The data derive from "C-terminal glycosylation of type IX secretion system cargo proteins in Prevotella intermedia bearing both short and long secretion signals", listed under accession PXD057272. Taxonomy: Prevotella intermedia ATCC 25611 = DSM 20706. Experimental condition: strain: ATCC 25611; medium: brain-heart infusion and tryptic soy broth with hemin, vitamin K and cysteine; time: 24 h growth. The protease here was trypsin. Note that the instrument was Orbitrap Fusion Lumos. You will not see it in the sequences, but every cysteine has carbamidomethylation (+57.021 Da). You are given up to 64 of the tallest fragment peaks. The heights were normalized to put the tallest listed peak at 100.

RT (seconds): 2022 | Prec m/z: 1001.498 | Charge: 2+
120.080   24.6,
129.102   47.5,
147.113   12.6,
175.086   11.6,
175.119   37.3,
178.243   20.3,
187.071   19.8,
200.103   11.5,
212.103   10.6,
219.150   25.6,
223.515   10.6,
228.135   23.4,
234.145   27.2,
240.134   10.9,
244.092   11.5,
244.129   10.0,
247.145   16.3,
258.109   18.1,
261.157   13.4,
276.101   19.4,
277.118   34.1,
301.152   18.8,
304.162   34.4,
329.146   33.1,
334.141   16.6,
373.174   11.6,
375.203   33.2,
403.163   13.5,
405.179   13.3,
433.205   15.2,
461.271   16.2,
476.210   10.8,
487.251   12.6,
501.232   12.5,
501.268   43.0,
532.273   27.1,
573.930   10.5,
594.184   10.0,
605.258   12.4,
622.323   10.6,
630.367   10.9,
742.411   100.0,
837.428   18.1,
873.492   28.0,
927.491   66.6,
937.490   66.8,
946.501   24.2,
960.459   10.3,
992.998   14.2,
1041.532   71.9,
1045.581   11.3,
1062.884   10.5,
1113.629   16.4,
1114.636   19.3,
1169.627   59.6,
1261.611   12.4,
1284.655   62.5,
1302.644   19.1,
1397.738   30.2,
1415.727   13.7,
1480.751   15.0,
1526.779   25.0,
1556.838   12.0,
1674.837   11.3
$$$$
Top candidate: AAGEFELDKNGQPIVEER
Assignment confidence: confident
Runners-up: none in contention
Mods: none | Monoisotopic mass: 2000.9803 Da | Intensity explained: 51% | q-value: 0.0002 | Specificity: one end was not made by the enzyme
Assignments:
| m/z | ion |
|---|---|
| 120.080 | immonium F |
| 175.119 | y1 |
| 187.071 | GE internal |
| 200.103 | b3 |
| 244.129 | DK internal |
| 258.109 | AGE internal |
| 277.118 | EF internal |
| 301.152 | a4 |
| 304.162 | y2 |
| 329.146 | b4 |
| 334.141 | GEF internal |
| 405.179 | AGEF internal |
| 433.205 | y3 |
| 476.210 | b5 |
| 532.273 | y4 |
| 605.258 | b6 |
| 742.411 | y6 |
| 837.428 | y14^2 |
| 927.491 | y8 |
| 1041.532 | y9 |
| 1169.627 | y10 |
| 1284.655 | y11 |
| 1397.738 | y12 |
| 1526.779 | y13 |